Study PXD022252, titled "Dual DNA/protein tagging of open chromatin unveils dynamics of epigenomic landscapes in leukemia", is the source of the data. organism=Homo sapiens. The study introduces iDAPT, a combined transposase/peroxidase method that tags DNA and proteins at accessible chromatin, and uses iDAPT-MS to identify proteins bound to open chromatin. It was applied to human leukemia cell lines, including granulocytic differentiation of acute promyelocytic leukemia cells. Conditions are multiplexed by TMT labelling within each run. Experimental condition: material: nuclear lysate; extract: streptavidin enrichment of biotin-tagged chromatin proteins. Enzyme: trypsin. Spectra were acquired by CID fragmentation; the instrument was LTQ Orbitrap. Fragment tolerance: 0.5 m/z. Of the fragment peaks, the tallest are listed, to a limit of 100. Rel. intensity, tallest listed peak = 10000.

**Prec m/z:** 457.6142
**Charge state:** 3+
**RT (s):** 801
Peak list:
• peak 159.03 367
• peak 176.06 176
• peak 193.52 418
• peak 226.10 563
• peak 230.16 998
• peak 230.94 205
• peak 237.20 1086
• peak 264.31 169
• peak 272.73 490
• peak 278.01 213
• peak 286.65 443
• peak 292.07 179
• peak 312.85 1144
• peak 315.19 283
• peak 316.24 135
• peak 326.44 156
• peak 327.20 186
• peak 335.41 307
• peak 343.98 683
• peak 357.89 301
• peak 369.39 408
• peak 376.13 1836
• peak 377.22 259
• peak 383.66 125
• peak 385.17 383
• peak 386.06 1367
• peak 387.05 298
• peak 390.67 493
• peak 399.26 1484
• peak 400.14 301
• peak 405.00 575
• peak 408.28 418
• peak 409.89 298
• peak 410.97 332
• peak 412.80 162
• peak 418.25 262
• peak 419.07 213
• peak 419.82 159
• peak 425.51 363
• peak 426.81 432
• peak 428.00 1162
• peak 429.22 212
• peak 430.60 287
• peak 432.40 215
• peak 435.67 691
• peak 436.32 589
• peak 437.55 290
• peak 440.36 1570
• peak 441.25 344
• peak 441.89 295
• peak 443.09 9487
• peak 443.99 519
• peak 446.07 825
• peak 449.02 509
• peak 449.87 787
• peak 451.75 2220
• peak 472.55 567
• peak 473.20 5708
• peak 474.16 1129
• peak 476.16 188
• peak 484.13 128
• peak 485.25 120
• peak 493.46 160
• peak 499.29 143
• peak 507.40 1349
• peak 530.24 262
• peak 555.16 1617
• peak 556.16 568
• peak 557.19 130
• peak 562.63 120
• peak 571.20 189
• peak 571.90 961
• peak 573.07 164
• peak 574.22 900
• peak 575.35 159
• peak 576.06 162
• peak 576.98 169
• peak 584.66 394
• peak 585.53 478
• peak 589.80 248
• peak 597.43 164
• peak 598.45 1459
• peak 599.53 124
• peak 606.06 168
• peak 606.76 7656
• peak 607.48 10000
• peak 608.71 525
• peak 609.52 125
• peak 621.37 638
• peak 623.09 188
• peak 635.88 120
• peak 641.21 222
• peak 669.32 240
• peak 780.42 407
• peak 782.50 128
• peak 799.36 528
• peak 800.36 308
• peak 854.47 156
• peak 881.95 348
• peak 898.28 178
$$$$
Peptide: (+229.16)-RWPQTPK(+229.16), probability 0.98
PTMs: a TMT 6/10/11-plex tag on the N-terminus and a TMT 6/10/11-plex tag on K7
Molecular formula: C58[13C]8H105N15[15N]2O14
Bonds covered: 6 of 6
Observed mass: 1369.821 Da
Order not shown by the fragments: none
Peak identities: imm(W) (159.03) | y2++ (237.20) | y1 (376.13) | y1 isotope (377.22) | b1 (386.06) | b1 isotope (387.05) | b4++ (399.26) | precursor-H2O+++ (451.75) | y2 (473.20) | y2 isotope (474.16) | b2-NH3 (555.16) | y3 (574.22) | y3 isotope (575.35) | b3 (669.32) | y5 (799.36) | y5 isotope (800.36)